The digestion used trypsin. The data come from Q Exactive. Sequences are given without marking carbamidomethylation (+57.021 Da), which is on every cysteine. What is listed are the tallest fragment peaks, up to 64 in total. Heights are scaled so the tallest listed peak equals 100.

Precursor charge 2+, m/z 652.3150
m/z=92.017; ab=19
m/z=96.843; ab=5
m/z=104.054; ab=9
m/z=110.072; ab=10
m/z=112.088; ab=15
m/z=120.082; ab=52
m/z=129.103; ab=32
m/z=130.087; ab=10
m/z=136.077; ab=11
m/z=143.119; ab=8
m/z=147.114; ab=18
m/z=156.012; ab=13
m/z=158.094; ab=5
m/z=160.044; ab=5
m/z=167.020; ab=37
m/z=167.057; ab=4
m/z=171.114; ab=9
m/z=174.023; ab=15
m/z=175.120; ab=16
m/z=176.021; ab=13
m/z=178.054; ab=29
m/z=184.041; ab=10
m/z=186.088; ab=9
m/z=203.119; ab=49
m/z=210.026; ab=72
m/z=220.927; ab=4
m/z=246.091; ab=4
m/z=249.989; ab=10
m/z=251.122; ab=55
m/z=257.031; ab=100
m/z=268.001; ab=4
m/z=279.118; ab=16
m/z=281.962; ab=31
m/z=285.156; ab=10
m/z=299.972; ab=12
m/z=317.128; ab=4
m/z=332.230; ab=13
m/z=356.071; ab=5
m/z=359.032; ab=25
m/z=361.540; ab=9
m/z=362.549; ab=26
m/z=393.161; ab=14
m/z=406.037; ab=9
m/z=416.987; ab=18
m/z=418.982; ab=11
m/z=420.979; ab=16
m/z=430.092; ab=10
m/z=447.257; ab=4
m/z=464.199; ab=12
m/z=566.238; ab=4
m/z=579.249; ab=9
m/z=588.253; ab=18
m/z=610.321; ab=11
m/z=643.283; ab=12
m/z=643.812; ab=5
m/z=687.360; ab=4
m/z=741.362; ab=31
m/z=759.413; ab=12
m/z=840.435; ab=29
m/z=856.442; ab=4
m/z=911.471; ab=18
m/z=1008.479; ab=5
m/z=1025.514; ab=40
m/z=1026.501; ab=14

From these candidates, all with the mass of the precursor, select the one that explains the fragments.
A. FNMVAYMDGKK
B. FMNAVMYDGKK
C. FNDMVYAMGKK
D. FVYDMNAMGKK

Candidate B: FMNAVMYDGKK. b and y ions matched to peaks: 7 for A, 11 for B, 3 for C and 3 for D.

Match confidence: 99%
Peak identities: 147.11 -> y1 | 332.23 -> y3 | 447.26 -> y4 | 610.32 -> y5 | 741.36 -> y6 | 840.44 -> y7 | 911.47 -> y8 | 1025.51 -> y9 | 279.12 -> b2 | 393.16 -> b3 | 464.20 -> b4 | 129.10 -> y1-H2O | 130.09 -> y1-NH3 | 1008.48 -> y9-NH3 | 251.12 -> a2 | 285.16 -> int(NAV) | 317.13 -> int(MNA) | 104.05 -> imm M | 120.08 -> imm F | 136.08 -> imm Y